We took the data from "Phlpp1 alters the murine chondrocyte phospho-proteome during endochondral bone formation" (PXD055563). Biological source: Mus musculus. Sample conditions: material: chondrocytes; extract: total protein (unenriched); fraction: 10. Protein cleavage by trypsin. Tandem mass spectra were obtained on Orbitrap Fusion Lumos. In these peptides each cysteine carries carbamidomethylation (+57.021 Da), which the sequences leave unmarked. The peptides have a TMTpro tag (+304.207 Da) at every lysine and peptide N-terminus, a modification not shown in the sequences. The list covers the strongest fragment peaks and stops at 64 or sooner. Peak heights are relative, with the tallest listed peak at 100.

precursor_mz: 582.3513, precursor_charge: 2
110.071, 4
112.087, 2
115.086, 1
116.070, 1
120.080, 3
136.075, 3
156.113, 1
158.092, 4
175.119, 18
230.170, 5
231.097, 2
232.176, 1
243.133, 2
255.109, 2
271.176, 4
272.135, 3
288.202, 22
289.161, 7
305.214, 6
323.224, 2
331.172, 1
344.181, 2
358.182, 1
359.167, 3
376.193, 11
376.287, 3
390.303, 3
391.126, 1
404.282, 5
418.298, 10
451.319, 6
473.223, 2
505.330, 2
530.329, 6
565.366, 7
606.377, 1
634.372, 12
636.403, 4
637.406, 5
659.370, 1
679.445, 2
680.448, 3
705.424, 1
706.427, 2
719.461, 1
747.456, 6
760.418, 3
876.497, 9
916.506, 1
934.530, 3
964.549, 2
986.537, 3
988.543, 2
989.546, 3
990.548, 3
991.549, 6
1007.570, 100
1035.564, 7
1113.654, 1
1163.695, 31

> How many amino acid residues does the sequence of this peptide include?
It has 7 residues.

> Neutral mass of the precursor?
M = (m/z − 1.00728) × 2 = 1162.688 Da.

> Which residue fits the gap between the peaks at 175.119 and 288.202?
The residue matching the gap of 113.083 is leucine or isoleucine (L/I), residue mass 113.084.

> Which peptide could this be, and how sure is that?
VTEIELR
Certainty: 0.99
Runners-up: -

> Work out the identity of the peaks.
[(112.09, "immonium R-17"), (158.09, "y1-17"), (175.12, "y1"), (271.18, "y2-17"), (288.20, "y2"), (305.21, "whole tag"), (344.18, "int TEI"), (376.29, "a1"), (404.28, "b1"), (473.22, "int TEIE"), (505.33, "b2"), (530.33, "y4"), (606.38, "a3"), (634.37, "b3"), (659.37, "y5"), (719.46, "a4"), (747.46, "b4"), (760.42, "y6"), (876.50, "b5"), (1163.70, "p")]

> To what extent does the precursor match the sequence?
We calculate m/z 582.3514, so the error is -0.2 ppm.

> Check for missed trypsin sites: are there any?
None were missed.